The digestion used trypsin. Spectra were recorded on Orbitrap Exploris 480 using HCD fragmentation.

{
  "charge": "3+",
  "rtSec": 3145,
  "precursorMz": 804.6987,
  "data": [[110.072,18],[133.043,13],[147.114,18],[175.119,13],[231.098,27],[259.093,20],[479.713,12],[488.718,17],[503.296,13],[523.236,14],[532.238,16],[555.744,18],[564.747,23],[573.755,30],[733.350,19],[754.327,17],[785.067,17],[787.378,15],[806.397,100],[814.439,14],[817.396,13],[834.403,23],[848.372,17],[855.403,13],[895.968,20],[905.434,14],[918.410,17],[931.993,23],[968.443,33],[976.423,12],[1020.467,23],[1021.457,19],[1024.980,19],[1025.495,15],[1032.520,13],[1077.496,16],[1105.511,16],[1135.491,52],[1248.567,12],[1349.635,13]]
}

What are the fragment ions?
H immonium = 110.072, y1+ = 147.114, a2+ = 231.098, b2+ = 259.093, b8-H2O++ = 479.713, b8++ = 488.718, y4+ = 503.296, b9-H2O++ = 523.236, b9++ = 532.238, b10-H2O++ = 573.755, y6+ = 733.350, b13++ = 754.327, y7+ = 834.403, b7+ = 848.372, y8+ = 905.434, b8+ = 976.423, y9+ = 1020.467, y19++ = 1077.496, y10+ = 1135.491, y11+ = 1248.567, y12+ = 1349.635

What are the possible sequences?
EEIAHHMQSTLDDATDDWGIK
P(correct): 0.99
Other possibilities: n/a

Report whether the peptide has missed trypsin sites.
No site was missed.

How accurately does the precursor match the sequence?
The error is +1.8 ppm relative to the theoretical m/z of 804.6973.